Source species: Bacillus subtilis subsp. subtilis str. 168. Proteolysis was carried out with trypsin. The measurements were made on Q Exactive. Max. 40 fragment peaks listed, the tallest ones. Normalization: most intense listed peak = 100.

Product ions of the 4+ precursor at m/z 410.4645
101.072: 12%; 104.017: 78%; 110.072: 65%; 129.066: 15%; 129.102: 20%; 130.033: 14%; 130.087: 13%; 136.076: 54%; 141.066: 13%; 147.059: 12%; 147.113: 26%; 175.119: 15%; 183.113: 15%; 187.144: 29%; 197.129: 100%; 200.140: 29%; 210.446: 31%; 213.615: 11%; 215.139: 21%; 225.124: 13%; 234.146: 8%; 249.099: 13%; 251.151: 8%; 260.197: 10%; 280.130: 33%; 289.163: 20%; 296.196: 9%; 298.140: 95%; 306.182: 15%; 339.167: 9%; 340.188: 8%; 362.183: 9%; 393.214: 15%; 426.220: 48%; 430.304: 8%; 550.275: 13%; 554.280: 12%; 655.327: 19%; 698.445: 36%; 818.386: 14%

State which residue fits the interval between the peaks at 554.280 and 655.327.
The step is 101.047; threonine (T) has residue mass 101.048 and matches it.

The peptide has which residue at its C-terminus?
That is arginine (R).

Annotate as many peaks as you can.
[(175.12, "y1 +R"), (289.16, "y2 +N"), (426.22, "y3 +H"), (213.62, "y3^2"), (554.28, "y4 +Q"), (655.33, "y5 +T"), (818.39, "y6 +Y"), (225.12, "b2-18"), (339.17, "b3-18"), (215.14, "a2"), (101.07, "imm(Q)"), (110.07, "imm(H)"), (136.08, "imm(Y)")]

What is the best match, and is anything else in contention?
ELNLHTLYTQHNR 99%

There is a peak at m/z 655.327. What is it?
Assignment for m/z 655.327: y5, i.e. the last 5 residues (TQHNR), charge 1+.

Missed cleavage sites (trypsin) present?
Count: 0.

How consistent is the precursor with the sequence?
Expected m/z 410.4641; deviation +0.9 ppm.